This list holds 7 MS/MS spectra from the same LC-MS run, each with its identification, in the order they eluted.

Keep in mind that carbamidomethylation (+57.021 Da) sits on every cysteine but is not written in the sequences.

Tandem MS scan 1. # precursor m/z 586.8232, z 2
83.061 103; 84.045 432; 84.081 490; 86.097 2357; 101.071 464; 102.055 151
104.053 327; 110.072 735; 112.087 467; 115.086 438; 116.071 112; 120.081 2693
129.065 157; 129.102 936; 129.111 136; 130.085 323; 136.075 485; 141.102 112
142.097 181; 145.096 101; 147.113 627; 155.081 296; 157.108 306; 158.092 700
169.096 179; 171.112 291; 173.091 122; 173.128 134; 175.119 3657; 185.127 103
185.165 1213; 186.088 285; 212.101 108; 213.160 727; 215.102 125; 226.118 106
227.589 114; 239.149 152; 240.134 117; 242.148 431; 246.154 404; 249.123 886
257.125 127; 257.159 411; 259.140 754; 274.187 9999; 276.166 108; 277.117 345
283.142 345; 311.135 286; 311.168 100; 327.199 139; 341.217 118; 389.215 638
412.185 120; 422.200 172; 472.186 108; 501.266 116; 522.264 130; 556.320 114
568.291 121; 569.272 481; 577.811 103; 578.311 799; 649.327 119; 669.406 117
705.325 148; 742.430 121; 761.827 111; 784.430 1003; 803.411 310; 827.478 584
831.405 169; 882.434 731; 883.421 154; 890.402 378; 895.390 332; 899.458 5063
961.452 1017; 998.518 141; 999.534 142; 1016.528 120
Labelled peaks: 175.119 is y1 +R, 274.187 is y2 +V, 389.215 is y3 +D, 1016.528 is y9, 556.320 is b5, 669.406 is b6 +L, 784.430 is b7 +D, 899.458 is b8 +D, 998.518 is b9 +V, 157.108 is y1-H2O, 158.092 is y1-NH3, 257.159 is y2-NH3, 882.434 is b8-NH3, 129.111 is a1, 577.811 is p-H2O^2+, 578.311 is p-NH3^2+, 215.102 is int DV, 242.148 is int LQ, 84.045 is imm(Q-NH3), 86.097 is imm(L/I), 101.071 is imm(Q), 112.087 is imm(R-NH3)
ID: RGTLQLDDVR, probability 98%
Modified residues: none | Mass error: +0.8 ppm | Bond coverage: 6 of 9 | Taxon: Myxococcus xanthus | Order taken from the database: G2-Q5

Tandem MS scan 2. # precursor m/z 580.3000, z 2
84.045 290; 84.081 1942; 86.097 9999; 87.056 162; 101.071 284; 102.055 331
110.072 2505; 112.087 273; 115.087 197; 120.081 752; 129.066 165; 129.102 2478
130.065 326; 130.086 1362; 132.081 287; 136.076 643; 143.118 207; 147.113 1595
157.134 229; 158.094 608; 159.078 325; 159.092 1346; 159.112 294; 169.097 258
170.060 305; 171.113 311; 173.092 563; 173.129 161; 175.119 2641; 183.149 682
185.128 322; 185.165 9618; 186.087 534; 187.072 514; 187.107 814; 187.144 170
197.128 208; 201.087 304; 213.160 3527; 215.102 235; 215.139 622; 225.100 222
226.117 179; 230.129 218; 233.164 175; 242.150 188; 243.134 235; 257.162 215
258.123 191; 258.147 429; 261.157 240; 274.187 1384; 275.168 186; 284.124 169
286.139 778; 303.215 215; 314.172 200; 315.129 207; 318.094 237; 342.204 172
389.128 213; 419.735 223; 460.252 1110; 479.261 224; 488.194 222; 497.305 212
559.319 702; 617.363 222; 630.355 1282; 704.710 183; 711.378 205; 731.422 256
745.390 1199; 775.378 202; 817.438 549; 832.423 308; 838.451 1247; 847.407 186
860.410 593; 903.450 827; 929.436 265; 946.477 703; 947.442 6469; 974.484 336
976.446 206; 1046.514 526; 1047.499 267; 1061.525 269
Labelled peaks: 175.119 is y1 +R, 274.187 is y2 +V, 460.252 is y4 +GE, 559.319 is y5 +V, 630.355 is y6 +A, 745.390 is y7 +D, 860.410 is y8 +D, 947.442 is y9 +S, 1046.514 is y10 +V, 213.160 is b2 +LV, 158.094 is y1-NH3, 257.162 is y2-NH3, 929.436 is y9-H2O, 185.165 is a2, 143.118 is int AV-CO, 159.078 is int DA-CO, 159.112 is int VS-CO, 169.097 is int VS-H2O, 171.113 is int AV, 187.072 is int DA, 187.107 is int VS, 286.139 is int DAV, 318.094 is int SDD, 389.128 is int SDDA, 84.045 is imm(E-H2O), 86.097 is imm(L/I), 102.055 is imm(E), 112.087 is imm(R-NH3)
ID: LVSDDAVGEVR, probability 99%
Modified residues: none | Mass error: -2.3 ppm | Bond coverage: 9 of 10 | Taxon: Myxococcus xanthus | Order taken from the database: G8-E9
Apparently also in the isolation window: VLEAEASAIQK, charge 2, m/z 579.82; its peaks: 147.113 is y1, 342.204 is b3, 617.363 is y6, 817.438 is y8, 946.477 is y9

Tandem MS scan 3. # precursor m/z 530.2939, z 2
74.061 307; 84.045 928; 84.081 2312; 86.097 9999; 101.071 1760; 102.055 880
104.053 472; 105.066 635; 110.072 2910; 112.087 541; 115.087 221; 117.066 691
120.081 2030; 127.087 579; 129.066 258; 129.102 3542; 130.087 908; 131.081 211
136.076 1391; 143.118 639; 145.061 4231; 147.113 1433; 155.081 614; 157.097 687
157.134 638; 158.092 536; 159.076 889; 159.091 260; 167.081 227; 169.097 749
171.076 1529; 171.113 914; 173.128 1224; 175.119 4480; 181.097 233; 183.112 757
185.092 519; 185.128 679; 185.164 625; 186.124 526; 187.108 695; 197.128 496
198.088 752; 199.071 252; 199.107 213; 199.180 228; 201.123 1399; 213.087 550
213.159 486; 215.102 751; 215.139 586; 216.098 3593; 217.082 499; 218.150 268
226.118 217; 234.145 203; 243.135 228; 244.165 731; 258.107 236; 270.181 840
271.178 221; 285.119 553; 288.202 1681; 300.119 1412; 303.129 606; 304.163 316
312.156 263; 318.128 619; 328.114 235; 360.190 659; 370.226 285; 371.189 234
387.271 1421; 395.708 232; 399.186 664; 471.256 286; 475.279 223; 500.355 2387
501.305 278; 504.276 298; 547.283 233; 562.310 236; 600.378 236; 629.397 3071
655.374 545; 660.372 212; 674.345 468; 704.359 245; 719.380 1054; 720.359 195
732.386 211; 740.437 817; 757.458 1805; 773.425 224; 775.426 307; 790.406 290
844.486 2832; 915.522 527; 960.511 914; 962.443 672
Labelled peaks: 175.119 is y1 +R, 288.202 is y2 +L, 387.271 is y3 +V, 500.355 is y4 +L, 629.397 is y5 +E, 757.458 is y6 +Q, 844.486 is y7 +S, 915.522 is y8 +A, 145.061 is b2 +SG, 216.098 is b3 +A, 303.129 is b4 +S, 158.092 is y1-NH3, 271.178 is y2-NH3, 370.226 is y6-H2O^2+, 198.088 is b3-H2O, 285.119 is b4-H2O, 117.066 is a2, 129.066 is int GA, 131.081 is int AS-CO, 159.076 is int AS, 185.164 is int LV-CO, 213.159 is int LV, 215.139 is int EL-CO, 243.135 is int EL, 258.107 is int QE, 84.045 is imm(E-H2O), 86.097 is imm(L/I), 101.071 is imm(Q), 102.055 is imm(E), 112.087 is imm(R-NH3)
ID: SGASQELVLR, probability 99%
Modified residues: none | Mass error: +1.2 ppm | Bond coverage: 8 of 9 | Taxon: Myxococcus xanthus | Order taken from the database: S1-G2

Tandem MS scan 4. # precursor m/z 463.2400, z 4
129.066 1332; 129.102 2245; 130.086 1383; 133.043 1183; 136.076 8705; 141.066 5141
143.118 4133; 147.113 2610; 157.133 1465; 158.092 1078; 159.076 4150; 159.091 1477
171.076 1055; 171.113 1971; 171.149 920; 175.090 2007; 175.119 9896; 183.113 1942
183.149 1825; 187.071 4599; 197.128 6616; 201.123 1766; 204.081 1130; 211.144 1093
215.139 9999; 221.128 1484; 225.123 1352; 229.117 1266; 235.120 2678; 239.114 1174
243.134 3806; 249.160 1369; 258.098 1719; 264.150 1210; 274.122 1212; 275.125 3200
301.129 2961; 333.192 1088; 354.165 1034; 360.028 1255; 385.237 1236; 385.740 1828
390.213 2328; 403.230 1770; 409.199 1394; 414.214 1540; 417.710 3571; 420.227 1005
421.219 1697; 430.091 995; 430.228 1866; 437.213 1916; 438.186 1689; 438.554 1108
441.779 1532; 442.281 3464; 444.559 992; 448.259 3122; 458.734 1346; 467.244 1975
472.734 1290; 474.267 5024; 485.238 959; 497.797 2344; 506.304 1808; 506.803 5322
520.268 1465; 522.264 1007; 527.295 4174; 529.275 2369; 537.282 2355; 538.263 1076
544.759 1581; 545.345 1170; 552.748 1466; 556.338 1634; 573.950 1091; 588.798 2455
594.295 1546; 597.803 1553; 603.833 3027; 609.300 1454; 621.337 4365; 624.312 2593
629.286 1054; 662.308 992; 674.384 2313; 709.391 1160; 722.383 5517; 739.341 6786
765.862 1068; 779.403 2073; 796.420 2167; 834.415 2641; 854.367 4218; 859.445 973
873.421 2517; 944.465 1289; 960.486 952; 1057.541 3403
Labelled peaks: 175.119 is y1 +R, 403.230 is y3 +LD, 474.267 is y4 +A, 621.337 is y5 +F, 722.383 is y6 +T, 859.445 is y7 +H, 430.228 is y7^2+, 960.486 is y8 +T, 1057.541 is y9 +P, 529.275 is y9^2+, 597.803 is y10^2+ +H, 444.559 is y11^3+ +H, 243.134 is b2 +LE, 158.092 is y1-NH3, 421.219 is y7-H2O^2+, 520.268 is y9-H2O^2+, 588.798 is y10-H2O^2+, 225.123 is b2-H2O, 215.139 is a2, 458.734 is p-H2O^4+, 414.214 is int IYH, 437.213 is int PTHT, 438.186 is int YHH, 136.076 is imm(Y)
ID: LEIYHHPTHTFALDR, probability 99%
Modified residues: none | Mass error: +2.0 ppm | Bond coverage: 11 of 14 | Taxon: Myxococcus xanthus | Order taken from the database: L1-E2, I3-Y4, L13-D14

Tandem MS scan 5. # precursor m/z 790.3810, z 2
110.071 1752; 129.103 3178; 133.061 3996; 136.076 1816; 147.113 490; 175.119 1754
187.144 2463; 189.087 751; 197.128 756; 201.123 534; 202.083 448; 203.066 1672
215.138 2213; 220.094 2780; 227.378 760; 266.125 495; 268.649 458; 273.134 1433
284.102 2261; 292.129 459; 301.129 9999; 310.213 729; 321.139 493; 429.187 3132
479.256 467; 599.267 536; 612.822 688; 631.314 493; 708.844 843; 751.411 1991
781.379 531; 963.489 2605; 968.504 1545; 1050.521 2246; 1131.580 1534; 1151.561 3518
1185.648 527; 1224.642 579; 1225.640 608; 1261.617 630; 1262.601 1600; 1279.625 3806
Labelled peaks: 175.119 is y1 +R, 751.411 is y6, 963.489 is y8 +PD, 1050.521 is y9 +S, 1151.561 is y10 +T, 1279.625 is y11 +Q, 708.844 is y12^2+ +H, 301.129 is b2 +YH, 429.187 is b3 +Q, 1261.617 is y11-H2O, 1262.601 is y11-NH3, 631.314 is y11-H2O^2+, 273.134 is a2, 781.379 is p-H2O^2+, 189.087 is int TS, 201.123 is int SI, 203.066 is int DS, 266.125 is int HQ, 110.071 is imm(H), 136.076 is imm(Y)
ID: YHQTSPDSIFTQR, probability 99%
Modified residues: none | Mass error: +3.0 ppm | Bond coverage: 7 of 12 | Taxon: Myxococcus xanthus | Order taken from the database: P6-D7, S8-Q12

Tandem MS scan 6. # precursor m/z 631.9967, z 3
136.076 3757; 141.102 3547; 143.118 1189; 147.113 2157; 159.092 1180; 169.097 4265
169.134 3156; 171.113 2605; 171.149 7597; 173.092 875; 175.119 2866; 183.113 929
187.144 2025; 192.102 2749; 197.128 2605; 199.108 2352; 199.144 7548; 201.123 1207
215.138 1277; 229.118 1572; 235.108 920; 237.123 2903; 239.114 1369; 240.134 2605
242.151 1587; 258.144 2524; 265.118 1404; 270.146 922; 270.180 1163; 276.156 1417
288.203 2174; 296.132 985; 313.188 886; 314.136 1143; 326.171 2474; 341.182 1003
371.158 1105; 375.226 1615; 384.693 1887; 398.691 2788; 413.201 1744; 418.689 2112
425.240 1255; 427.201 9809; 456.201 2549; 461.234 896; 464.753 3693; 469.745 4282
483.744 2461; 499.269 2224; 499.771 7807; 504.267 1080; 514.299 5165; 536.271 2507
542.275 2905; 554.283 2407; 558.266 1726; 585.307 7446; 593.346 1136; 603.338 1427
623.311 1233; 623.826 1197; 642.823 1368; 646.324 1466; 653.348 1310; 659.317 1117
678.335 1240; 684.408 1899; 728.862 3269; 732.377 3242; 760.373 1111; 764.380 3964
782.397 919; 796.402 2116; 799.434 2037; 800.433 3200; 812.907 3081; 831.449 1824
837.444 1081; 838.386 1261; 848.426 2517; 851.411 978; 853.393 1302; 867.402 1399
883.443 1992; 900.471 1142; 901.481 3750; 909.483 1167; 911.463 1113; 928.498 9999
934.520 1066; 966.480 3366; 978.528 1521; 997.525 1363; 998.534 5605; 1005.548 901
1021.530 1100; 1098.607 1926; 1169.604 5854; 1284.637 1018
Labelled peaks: 147.113 is y1 +K, 276.156 is y2 +E, 375.226 is y3 +V, 504.267 is y4 +E, 603.338 is y5 +V, 732.377 is y6 +E, 831.449 is y7 +V, 928.498 is y8 +P, 464.753 is y8^2+, 1098.607 is y10 +GL, 883.443 is y16^2+, 558.266 is b5, 659.317 is b6 +T, 398.691 is b7^2+ +H, 853.393 is b8 +G, 427.201 is b8^2+, 966.480 is b9 +L, 483.744 is b9^2+, 646.324 is b12^2+ +PVE, 760.373 is b14^2+ +VE, 258.144 is y2-H2O, 183.113 is b2-NH3, 240.134 is b3-NH3, 418.689 is b8-NH3^2+, 326.171 is int PVE, 425.240 is int PVEV, 554.283 is int PVEVE, 653.348 is int PVEVEV, 159.092 is imm(W)
ID: KAGWDTHGLPVEVEVEK, probability 99%
Modified residues: none | Mass error: +2.7 ppm | Bond coverage: 13 of 16 | Taxon: Myxococcus xanthus | Order taken from the database: A2-D5

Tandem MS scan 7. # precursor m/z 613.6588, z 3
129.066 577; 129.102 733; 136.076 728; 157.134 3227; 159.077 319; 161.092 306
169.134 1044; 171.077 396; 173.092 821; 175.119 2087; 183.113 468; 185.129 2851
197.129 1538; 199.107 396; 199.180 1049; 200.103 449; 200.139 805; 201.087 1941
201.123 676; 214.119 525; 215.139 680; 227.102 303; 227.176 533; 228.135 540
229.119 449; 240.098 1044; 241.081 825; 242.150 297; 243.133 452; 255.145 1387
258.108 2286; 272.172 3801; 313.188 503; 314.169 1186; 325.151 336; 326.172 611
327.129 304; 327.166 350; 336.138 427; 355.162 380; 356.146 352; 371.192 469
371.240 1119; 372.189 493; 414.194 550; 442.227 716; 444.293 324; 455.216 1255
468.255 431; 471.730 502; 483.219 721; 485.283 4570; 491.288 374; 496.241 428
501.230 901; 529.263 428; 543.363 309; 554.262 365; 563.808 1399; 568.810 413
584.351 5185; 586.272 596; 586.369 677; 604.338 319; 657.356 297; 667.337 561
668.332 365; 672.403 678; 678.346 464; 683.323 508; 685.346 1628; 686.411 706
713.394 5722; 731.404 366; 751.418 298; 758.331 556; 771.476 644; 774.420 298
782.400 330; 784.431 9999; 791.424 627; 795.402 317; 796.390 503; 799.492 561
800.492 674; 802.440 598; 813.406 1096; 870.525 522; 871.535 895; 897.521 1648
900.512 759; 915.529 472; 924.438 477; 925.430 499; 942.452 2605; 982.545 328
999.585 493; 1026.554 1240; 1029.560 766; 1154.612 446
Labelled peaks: 175.119 is y1 +R, 272.172 is y2 +P, 371.240 is y3 +V, 485.283 is y4 +N, 584.351 is y5 +V, 713.394 is y6 +E, 784.431 is y7 +A, 897.521 is y8 +I, 1026.554 is y9 +E, 1154.612 is y10 +Q, 185.129 is b2 +AL, 314.169 is b3 +E, 442.227 is b4 +Q, 529.263 is b5 +S, 685.346 is b7 +GV, 813.406 is b8 +Q, 942.452 is b9 +E, 255.145 is y2-NH3, 468.255 is y4-NH3, 568.810 is y10-H2O^2+, 667.337 is b7-H2O, 668.332 is b7-NH3, 795.402 is b8-H2O, 796.390 is b8-NH3, 924.438 is b9-H2O, 925.430 is b9-NH3, 157.134 is a2, 657.356 is a7, 169.134 is int VP-CO, 173.092 is int AE-CO, 197.129 is int VP, 200.139 is int VQ-CO, 201.087 is int AE, 201.123 is int EV-CO, 214.119 is int VN, 215.139 is int LE-CO, 228.135 is int VQ, 229.119 is int EV, 240.098 is int EQ-H2O, 243.133 is int LE, 258.108 is int EQ, 313.188 is int VNV, 371.192 is int LEQ, 372.189 is int QSGV
ID: ALEQSGVQEIAEVNVPR, probability 99%
Modified residues: none | Mass error: +0.6 ppm | Bond coverage: 14 of 16 | Taxon: Myxococcus xanthus | Order taken from the database: A1-L2, G6-V7

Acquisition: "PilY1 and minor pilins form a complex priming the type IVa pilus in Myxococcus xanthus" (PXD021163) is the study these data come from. Species of origin: Myxococcus xanthus DK 1622. Recorded for this sample: strain: DK1622 derivative. Enzymatic digestion was performed using trypsin. Recorded on Q Exactive.